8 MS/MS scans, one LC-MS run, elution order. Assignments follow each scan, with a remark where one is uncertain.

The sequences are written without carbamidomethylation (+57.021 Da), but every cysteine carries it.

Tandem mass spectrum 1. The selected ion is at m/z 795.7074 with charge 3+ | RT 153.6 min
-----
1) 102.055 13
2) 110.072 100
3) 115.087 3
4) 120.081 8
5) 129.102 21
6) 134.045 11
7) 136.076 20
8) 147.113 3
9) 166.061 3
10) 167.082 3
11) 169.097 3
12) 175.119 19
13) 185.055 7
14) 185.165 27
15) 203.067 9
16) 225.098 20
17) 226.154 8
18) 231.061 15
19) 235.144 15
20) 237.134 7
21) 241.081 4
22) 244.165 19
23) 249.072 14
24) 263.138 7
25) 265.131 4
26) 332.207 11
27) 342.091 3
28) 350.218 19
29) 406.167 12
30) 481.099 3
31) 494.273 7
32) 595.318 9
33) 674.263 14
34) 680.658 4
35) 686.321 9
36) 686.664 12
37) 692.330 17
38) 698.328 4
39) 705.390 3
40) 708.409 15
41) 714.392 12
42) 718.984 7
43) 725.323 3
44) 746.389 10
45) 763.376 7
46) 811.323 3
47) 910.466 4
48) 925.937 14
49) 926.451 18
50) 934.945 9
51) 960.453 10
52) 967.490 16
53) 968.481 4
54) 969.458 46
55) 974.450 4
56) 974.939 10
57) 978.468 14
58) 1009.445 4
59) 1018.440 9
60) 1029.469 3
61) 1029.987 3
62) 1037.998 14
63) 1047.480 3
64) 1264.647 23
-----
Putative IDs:
  LVHSGSGCRS[+79.9663]PSLGSDLTFATR, 60%
  LVHSGSGCRSPS[+79.9663]LGSDLTFATR, 10%
  LVHSGS[+79.9663]GCRSPSLGSDLTFATR, 10%
Too few site-determining ions to place the modification firmly.
From protein: Beta-2-syntrophin (SNTB2, Q13425)
Measured neutral mass: 2384.100 Da
Peak labels, assuming the first:
y1 175.119
y5 595.318
y6 708.409
y8 910.466
y9 967.490
y12 1264.647
y18²⁺ 974.939
y19²⁺ 1018.440
b3 350.218
b5 494.273
y18-H3PO4²⁺ 925.937
y19-H3PO4²⁺ 969.458
y19-H2O²⁺ 1009.445
y20-H3PO4²⁺ 1037.998
b3-H2O 332.207
a2 185.165
internal-SD-H2O 185.055
internal-SD 203.067
internal-HS 225.098
internal-VH 237.134
imm H 110.072
imm F 120.081

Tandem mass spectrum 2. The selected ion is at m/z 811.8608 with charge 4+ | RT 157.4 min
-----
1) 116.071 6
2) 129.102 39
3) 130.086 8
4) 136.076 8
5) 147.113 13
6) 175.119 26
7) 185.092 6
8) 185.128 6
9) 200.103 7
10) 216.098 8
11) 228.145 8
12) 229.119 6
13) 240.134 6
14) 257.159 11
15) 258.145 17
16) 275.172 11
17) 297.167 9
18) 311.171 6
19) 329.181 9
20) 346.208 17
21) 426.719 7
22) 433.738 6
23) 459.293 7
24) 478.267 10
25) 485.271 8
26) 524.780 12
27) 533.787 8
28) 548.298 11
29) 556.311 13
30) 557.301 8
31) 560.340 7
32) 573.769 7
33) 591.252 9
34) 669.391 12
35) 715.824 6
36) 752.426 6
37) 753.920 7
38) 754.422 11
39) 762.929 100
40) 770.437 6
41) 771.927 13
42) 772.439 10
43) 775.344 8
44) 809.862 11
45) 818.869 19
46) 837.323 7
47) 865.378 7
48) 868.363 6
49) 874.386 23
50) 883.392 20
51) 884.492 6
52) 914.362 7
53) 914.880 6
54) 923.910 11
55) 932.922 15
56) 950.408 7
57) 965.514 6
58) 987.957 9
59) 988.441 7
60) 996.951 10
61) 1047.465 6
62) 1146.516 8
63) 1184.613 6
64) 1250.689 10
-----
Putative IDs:
  KAEGVALTNATGAVESTSQAGDRGSVS[+79.9663]S[+79.9663]YDR, 5%
  KAEGVALTNATGAVES[+79.9663]TSQAGDRGSVSS[+79.9663]YDR, 5%
  KAEGVALTNATGAVES[+79.9663]TS[+79.9663]QAGDRGSVSSYDR, 5%
  KAEGVALTNATGAVES[+79.9663]TSQAGDRGSVS[+79.9663]SYDR, 5%
Too few site-determining ions to place the modification firmly.
Measured neutral mass: 3243.414 Da
Peak labels, assuming the first:
y1 175.119
b3 329.181
b5 485.271
b6 556.311
b7 669.391
b8 770.437
b9 884.492
b10²⁺ 478.267
b12²⁺ 557.301
b13 1184.613
b3-H2O 311.171
b4-NH3²⁺ 185.092
b8-H2O 752.426
b9-H2O²⁺ 433.738
b12-H2O²⁺ 548.298
imm Y 136.076

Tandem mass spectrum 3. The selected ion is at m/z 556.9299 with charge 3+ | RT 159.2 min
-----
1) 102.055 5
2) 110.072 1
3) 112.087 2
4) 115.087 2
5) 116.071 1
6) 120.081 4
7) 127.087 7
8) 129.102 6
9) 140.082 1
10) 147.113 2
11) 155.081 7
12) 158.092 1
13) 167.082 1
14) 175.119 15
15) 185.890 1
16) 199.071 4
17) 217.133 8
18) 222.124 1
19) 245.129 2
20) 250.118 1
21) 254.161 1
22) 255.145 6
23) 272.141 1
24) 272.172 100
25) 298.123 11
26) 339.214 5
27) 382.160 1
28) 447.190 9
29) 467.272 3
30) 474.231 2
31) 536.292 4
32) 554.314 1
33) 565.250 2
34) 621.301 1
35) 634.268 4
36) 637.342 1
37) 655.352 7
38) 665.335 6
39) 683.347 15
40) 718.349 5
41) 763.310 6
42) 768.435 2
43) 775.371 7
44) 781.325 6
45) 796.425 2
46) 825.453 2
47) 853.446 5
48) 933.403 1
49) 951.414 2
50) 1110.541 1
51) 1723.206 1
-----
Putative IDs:
  RIS[+79.9663]GASELGPFSDPR, 99%
Precursor mass error: +0.6 ppm
Backbone bonds with an ion: 8 of 14
From protein: Isoform 3 of Runt-related transcription factor 2 (RUNX2, Q13950-3)
Measured neutral mass: 1667.768 Da
Peak labels:
y1 175.119
y2 272.172
y4 474.231
y5 621.301
y6 718.349
y7 775.371
b5 565.250
b7 781.325
y1-NH3 158.092
y2-H2O 254.161
y2-NH3 255.145
b2-NH3²⁺ 127.087
b3-H3PO4 339.214
b5-H3PO4 467.272
b6-H2O 634.268
b7-H3PO4 683.347
b7-H2O 763.310
b7-H2O²⁺ 382.160
b8-H3PO4 796.425
b9-H3PO4 853.446
internal-GP 155.081
internal-PF-CO 217.133
internal-PF 245.129
internal-PFSD 447.190
imm E 102.055
imm R-NH3 112.087
imm F 120.081

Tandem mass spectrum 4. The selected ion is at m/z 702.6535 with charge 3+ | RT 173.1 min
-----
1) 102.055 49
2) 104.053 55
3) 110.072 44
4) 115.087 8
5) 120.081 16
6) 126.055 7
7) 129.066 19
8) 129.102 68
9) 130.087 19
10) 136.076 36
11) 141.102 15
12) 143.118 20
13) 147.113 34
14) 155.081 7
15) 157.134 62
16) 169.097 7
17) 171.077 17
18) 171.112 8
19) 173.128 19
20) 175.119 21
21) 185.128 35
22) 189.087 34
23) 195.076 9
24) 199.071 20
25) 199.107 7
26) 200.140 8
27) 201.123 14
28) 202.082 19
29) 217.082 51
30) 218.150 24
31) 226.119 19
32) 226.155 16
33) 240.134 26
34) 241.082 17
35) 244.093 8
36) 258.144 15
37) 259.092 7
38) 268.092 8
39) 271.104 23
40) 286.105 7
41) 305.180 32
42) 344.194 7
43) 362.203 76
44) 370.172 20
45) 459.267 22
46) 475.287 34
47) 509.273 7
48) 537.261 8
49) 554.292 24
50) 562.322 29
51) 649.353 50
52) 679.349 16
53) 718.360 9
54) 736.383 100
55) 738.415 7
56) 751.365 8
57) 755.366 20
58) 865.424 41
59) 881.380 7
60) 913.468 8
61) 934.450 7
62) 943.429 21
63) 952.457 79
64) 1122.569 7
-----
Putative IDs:
  ALSNS[+79.9663]VSNMGLSESSSLGSAK, 60%
  ALS[+79.9663]NSVSNMGLSESSSLGSAK, 20%
  ALSNSVS[+79.9663]NMGLSESSSLGSAK, 20%
Too few site-determining ions to place the modification firmly.
From protein: Forkhead box protein O3 (FOXO3, O43524)
Measured neutral mass: 2104.939 Da
Peak labels, assuming the first:
y1 147.113
y2 218.150
y3 305.180
y4 362.203
y5 475.287
y6 562.322
y7 649.353
y8 736.383
y9 865.424
y10 952.457
y12 1122.569
b2 185.128
y1-H2O 129.102
y1-NH3 130.087
y2-H2O 200.140
y2-NH3 201.123
y4-H2O 344.194
y10-H2O 934.450
b6-H3PO4 554.292
b8-H3PO4 755.366
b10-H3PO4 943.429
a2 157.134
internal-GL-CO 143.118
internal-GL 171.112
internal-SE-CO 189.087
internal-SE-H2O 199.071
internal-SN 202.082
internal-SE 217.082
internal-GLS-H2O 240.134
internal-GLS 258.144
imm E 102.055
imm M 104.053

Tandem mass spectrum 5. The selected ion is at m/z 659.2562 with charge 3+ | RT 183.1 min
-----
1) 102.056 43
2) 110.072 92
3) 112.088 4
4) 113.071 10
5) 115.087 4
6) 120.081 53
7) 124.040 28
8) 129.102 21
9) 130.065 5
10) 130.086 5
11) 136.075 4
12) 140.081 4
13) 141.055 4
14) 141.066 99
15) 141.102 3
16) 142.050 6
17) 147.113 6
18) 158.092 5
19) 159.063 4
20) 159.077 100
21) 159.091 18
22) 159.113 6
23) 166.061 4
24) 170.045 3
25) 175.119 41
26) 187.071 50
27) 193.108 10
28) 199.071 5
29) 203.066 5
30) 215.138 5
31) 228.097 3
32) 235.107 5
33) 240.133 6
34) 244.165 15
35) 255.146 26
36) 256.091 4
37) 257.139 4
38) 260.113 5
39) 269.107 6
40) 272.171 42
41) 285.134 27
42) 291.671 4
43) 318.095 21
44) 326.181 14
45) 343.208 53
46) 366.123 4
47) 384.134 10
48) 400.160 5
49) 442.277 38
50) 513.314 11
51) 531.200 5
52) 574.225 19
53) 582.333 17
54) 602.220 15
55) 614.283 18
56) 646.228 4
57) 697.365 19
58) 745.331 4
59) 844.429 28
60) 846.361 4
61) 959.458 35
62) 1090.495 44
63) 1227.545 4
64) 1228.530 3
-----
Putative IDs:
  GESDDFHMDFDS[+79.9663]AVAPR, 99%
Precursor mass error: +0.6 ppm
Backbone bonds with an ion: 6 of 16
From protein: DNA topoisomerase 2-alpha (TOP2A, P11388)
Measured neutral mass: 1974.747 Da
Peak labels:
y1 175.119
y2 272.171
y3 343.208
y4 442.277
y5 513.314
b2 187.071
y1-NH3 158.092
y2-NH3 255.146
y3-NH3 326.181
y6-H3PO4 582.333
y6-H3PO4²⁺ 291.671
y7-H3PO4 697.365
y8-H3PO4 844.429
y9-H3PO4 959.458
y10-H3PO4 1090.495
y11-H3PO4²⁺ 614.283
y13-H3PO4²⁺ 745.331
y15-H3PO4²⁺ 846.361
b3-H2O 256.091
a2 159.077
internal-SD 203.066
internal-FH-CO 257.139
internal-HM 269.107
internal-FH 285.134
internal-SDD 318.095
internal-HMD 384.134
internal-DFH 400.160
internal-DFHM 531.200
imm E 102.056
imm H 110.072
imm R-NH3 112.088
imm F 120.081

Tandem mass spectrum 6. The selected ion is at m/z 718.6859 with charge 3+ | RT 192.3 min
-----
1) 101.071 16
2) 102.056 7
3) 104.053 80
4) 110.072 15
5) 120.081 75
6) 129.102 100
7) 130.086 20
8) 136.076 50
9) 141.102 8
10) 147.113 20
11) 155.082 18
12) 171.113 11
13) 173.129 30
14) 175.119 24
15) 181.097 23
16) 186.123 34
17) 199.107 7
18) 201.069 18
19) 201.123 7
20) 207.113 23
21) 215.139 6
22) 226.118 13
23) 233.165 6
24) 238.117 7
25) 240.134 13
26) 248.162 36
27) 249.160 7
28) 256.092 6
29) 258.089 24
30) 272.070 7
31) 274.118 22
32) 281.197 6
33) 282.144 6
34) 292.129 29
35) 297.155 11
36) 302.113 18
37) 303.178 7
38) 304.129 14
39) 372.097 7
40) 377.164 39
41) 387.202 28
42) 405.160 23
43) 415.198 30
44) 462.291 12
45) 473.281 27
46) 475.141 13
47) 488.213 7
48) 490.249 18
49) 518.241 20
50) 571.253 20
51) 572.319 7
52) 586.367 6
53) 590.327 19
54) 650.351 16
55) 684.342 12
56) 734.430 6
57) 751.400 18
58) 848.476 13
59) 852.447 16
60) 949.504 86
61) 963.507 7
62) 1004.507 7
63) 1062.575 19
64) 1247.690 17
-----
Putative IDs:
  MS[+79.9663]GFIYQGKLPTTGMTITK, 99%
Precursor mass error: +2.6 ppm
Backbone bonds with an ion: 9 of 18
From protein: Rho guanine nucleotide exchange factor 7 (ARHGEF7, Q14155)
Measured neutral mass: 2153.036 Da
Peak labels:
y1 147.113
y2 248.162
y4 462.291
y6 650.351
y7 751.400
y8 852.447
y9 949.504
y10 1062.575
y12 1247.690
y1-H2O 129.102
y1-NH3 130.086
b2-H3PO4 201.069
b3-H3PO4 258.089
b4-H3PO4 405.160
b5-H3PO4 518.241
internal-PT-CO 171.113
internal-PT-H2O 181.097
internal-GK 186.123
internal-PT 199.107
internal-TI 215.139
internal-YQ 292.129
internal-S[+79.9663]GF 372.097
internal-PTTGM 488.213
imm Q 101.071
imm M 104.053
imm F 120.081
imm Y 136.076

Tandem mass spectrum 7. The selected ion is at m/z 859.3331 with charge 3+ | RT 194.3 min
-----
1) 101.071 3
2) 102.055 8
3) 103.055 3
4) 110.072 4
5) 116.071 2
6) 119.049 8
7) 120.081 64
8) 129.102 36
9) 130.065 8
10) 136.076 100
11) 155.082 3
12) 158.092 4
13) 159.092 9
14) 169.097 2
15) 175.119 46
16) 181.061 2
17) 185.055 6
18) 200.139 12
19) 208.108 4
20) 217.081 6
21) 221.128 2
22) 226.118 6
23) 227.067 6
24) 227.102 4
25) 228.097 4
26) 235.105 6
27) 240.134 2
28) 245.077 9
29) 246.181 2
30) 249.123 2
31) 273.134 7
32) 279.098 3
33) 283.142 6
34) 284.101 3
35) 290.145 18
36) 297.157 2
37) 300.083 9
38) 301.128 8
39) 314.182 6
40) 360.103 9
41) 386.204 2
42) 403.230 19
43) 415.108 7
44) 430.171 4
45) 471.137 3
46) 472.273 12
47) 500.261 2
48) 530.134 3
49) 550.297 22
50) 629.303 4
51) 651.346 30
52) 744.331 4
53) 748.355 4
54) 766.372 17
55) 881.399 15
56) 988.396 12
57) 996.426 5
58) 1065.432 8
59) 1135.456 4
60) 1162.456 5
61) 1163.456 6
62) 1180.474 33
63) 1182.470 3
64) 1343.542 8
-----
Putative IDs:
  AKNWEDEDFYDS[+79.9663]DDDTFLDR, 99%
Precursor mass error: +2.9 ppm
Backbone bonds with an ion: 14 of 19
From protein: Kanadaptin (SLC4A1AP, Q9BWU0)
Measured neutral mass: 2574.977 Da
Peak labels:
y1 175.119
y2 290.145
y3 403.230
y4 550.297
y5 651.346
y6 766.372
y7 881.399
y8 996.426
b2 200.139
b3 314.182
b4 500.261
b5 629.303
b6 744.331
b8 988.396
y1-NH3 158.092
y3-NH3 386.204
y6-H2O 748.355
y10-H3PO4 1180.474
y11-H3PO4 1343.542
b3-NH3 297.157
internal-DT 217.081
internal-TF-CO 221.128
internal-ED-H2O 227.067
internal-ED 245.077
internal-TF 249.123
internal-NW-CO 273.134
internal-YD 279.098
internal-NW 301.128
internal-DED 360.103
internal-NWE 430.171
imm E 102.055
imm F 120.081
imm Y 136.076
imm W 159.092

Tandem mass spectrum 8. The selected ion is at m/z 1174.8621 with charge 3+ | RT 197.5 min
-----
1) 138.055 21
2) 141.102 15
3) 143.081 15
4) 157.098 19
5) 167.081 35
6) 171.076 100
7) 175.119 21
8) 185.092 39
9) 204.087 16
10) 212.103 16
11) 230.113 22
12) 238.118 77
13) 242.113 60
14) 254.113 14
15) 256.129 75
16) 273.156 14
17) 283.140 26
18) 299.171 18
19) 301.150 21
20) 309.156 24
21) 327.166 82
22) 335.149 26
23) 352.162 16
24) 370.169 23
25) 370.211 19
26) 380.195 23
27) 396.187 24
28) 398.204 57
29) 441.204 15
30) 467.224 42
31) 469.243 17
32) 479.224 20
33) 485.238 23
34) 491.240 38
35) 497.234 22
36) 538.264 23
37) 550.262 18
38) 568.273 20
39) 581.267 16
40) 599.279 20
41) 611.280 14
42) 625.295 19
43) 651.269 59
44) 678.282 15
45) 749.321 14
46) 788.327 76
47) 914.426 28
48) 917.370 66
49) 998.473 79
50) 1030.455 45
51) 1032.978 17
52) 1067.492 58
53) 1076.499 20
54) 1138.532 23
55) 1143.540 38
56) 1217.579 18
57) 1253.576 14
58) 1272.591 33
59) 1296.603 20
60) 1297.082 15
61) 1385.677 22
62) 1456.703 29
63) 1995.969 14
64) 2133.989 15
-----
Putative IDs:
  STAPSAAASASASAAASS[+79.9663]PAGGGAEALELLEHCGVCR, 85%
Precursor mass error: +2.6 ppm
Backbone bonds with an ion: 13 of 36
From protein: Transcription intermediary factor 1-beta (TRIM28, Q13263)
Measured neutral mass: 3521.564 Da
Peak labels:
y1 175.119
y2 335.149
y4 491.240
y5 651.269
y6 788.327
y7 917.370
y8 1030.455
y9 1143.540
y10 1272.591
y11 1385.677
y12 1456.703
y17²⁺ 914.426
y19²⁺ 998.473
y20-H3PO4²⁺ 1032.978
y21-H3PO4²⁺ 1076.499
b2-H2O 171.076
b3-H2O 242.113
b6-H2O 497.234
b7-H2O 568.273
internal-AA 143.081
internal-GV 157.098
internal-PS-H2O 167.081
internal-PS 185.092
internal-SAA-H2O 212.103
internal-SAA 230.113
internal-APS-H2O 238.118
internal-APS 256.129
internal-PAGG 283.140
internal-SAAA 301.150
internal-APSA 327.166
internal-LEH 380.195
internal-PSAAA 398.204
internal-PSAAAS 485.238

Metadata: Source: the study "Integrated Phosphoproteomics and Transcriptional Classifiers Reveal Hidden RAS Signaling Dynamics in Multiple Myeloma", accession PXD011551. The analysed material came from Homo sapiens. Phosphoproteomics of human multiple myeloma cell lines to study RAS-related signaling. Here two lines, MM.1S and AMO-1, are profiled in three biological replicates each, label-free. The sample: health: multiple myeloma; strain: MM.1S; extract: phosphopeptide enrichment (Fe3+-IMAC). Cleavage enzyme: trypsin. Instrument: Q Exactive Plus; fragmentation: HCD.